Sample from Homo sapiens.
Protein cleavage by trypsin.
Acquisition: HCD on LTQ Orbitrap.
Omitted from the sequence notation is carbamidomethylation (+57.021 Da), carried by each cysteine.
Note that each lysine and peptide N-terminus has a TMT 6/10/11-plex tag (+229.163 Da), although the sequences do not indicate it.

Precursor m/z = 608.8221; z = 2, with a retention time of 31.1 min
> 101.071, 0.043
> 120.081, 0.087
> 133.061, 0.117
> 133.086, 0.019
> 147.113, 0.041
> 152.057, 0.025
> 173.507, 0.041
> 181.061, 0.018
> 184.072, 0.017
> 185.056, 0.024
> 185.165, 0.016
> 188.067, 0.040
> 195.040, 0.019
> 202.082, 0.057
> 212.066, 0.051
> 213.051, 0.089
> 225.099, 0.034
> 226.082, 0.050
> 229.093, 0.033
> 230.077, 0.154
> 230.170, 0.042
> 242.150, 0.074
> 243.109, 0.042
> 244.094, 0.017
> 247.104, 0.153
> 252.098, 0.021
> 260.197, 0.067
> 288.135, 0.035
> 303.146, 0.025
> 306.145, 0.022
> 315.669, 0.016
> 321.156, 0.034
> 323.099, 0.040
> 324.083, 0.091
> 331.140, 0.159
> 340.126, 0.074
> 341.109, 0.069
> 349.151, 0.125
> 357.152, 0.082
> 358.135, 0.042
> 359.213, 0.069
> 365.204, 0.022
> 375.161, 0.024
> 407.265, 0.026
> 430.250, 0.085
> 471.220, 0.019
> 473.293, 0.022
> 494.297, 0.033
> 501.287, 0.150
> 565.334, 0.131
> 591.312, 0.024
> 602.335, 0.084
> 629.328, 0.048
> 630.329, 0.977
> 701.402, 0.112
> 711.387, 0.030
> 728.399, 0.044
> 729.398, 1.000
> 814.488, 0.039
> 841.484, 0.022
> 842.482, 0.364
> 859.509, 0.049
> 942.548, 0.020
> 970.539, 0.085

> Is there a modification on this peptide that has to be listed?
No, nothing to report.

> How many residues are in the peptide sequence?
Number of residues: 9.

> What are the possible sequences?
* EAAEVLQNN	very strong

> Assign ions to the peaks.
729.398 -> b(5), 630.329 -> b(4), 842.482 -> b(6), 230.077 -> y(2)-NH3, 247.104 -> y(2), 501.287 -> b(3), 133.061 -> y(1), 701.402 -> a(5), 430.250 -> b(2), 970.539 -> b(7), 602.335 -> a(4), 357.152 -> y(3)-H2O, 242.150 -> internal-LQ, 359.213 -> b(1), 101.071 -> immonium Q, 243.109 -> internal-QN, 230.170 -> whole tag, 358.135 -> y(3)-NH3, 814.488 -> a(6), 229.093 -> y(2)-H2O, 711.387 -> b(5)-H2O, 375.161 -> y(3), 473.293 -> a(3), 942.548 -> a(7), 471.220 -> y(4)-NH3

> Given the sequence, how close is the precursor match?
The calculated value is m/z 608.8222, and the resulting error is -0.1 ppm.

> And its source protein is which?
NEDD8-conjugating enzyme Ubc12 (UBE2M, P61081), residues 148 to 156.